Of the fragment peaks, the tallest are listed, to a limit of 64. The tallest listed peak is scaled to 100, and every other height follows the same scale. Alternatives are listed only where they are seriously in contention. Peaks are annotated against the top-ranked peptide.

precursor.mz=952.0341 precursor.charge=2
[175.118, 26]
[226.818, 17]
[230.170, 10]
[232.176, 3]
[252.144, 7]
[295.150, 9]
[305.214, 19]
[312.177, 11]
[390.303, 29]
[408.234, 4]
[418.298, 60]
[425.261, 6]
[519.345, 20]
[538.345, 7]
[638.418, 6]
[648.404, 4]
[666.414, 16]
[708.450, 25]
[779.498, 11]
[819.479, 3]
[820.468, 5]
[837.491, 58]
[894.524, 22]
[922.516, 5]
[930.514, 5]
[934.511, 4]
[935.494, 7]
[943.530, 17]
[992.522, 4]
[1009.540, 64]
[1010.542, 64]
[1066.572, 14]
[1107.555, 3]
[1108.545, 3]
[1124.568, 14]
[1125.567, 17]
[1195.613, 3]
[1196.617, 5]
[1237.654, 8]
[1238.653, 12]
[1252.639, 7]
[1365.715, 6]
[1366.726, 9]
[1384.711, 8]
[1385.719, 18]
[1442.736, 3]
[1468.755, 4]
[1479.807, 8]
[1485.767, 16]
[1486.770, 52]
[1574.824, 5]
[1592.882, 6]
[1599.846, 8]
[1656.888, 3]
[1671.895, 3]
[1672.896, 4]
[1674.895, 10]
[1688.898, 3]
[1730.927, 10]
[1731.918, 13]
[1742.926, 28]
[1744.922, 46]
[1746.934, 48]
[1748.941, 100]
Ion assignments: 175.12 is y1, 295.15 is y2-17, 305.21 is tag ion, 312.18 is y2, 390.30 is a1, 408.23 is y3-17, 418.30 is b1, 425.26 is y3, 519.35 is b2, 538.35 is y4, 638.42 is a3, 648.40 is b3-18, 666.41 is b3, 708.45 is y6, 779.50 is b4, 819.48 is y7-18, 820.47 is y7-17, 837.49 is y7, 894.52 is b5, 934.51 is y8-18, 935.49 is y8-17, 992.52 is y9-17, 1009.54 is y9, 1010.54 is y9 iso1, 1066.57 is b7, 1124.57 is y10, 1125.57 is y10 iso1, 1195.61 is b8, 1196.62 is b8 iso1, 1237.65 is y11, 1252.64 is b9, 1365.72 is b10, 1366.73 is b10 iso1, 1384.71 is y12, 1485.77 is y13
Sequence: [+304.2071]-ITFIDGDEGILLHR (prob. 0.99)
Chemical formula: C80[13C]7H140N20[15N]2O25
Share of listed intensity explained: 57%
Bond coverage: 12 of 13
Measured neutral mass: 1902.054 Da

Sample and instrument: Proteins were digested with trypsin. Acquisition was done on Orbitrap Fusion Lumos.